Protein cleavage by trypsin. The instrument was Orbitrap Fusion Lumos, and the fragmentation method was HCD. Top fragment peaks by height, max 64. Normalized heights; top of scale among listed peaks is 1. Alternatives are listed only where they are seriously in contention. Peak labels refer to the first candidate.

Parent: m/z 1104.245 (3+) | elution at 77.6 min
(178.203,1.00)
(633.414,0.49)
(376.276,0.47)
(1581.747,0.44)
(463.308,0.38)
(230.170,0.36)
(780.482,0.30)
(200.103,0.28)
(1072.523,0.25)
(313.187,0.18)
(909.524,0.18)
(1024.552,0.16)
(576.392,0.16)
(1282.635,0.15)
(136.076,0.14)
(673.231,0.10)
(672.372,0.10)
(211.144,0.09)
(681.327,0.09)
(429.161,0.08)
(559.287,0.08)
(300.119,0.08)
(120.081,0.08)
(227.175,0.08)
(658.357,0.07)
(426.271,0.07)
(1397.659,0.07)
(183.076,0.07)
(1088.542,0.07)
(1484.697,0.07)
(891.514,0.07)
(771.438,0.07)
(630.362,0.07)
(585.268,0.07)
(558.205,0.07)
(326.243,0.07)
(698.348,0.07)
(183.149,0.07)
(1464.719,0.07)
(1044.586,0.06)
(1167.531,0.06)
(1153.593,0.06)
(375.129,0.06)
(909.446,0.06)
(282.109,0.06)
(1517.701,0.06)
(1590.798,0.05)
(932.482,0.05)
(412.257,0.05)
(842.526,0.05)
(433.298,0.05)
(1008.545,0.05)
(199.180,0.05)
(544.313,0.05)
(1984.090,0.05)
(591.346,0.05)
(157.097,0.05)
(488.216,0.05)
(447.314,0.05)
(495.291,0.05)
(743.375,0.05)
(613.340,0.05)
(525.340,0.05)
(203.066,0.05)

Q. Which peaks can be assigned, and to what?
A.
m/z 376.276: y1
m/z 463.308: y2
m/z 576.392: y3
m/z 633.414: y4
m/z 780.482: y5
m/z 909.524: y6
m/z 1024.552: y7
m/z 1153.593: y8
m/z 1282.635: y9
m/z 1397.659: y10
m/z 1484.697: y11
m/z 1581.747: y12
m/z 200.103: b2
m/z 313.187: b3
m/z 426.271: b4
m/z 525.340: b5
m/z 891.514: y6-18
m/z 183.076: b2-17
m/z 183.149: internal PL-28
m/z 199.180: internal IL-28
m/z 203.066: internal SD
m/z 211.144: internal PL
m/z 227.175: internal IL
m/z 282.109: internal PSD-18
m/z 300.119: internal PSD
m/z 326.243: internal ILV
m/z 429.161: internal PSDE
m/z 495.291: internal PLIGN
m/z 558.205: internal PSDEE
m/z 658.357: internal PLIGNY
m/z 673.231: internal PSDEED
m/z 120.081: imm. F
m/z 136.076: imm. Y
m/z 230.170: whole tag

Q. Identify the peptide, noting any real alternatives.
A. {"AQILVLTYPLIGNYGIPSDEEDEFGLSK[TMT6plex]": "99%"}

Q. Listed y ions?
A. y1, y2, y3, y4, y5, y6, y7, y8, y9, y10, y11 and y12.

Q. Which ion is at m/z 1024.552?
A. The peak at m/z 1024.552 belongs to y7, i.e. the last 7 residues (DEFGLSK), charge 1+.

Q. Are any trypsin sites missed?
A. Zero missed sites.

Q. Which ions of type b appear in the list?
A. b2, b3, b4 and b5.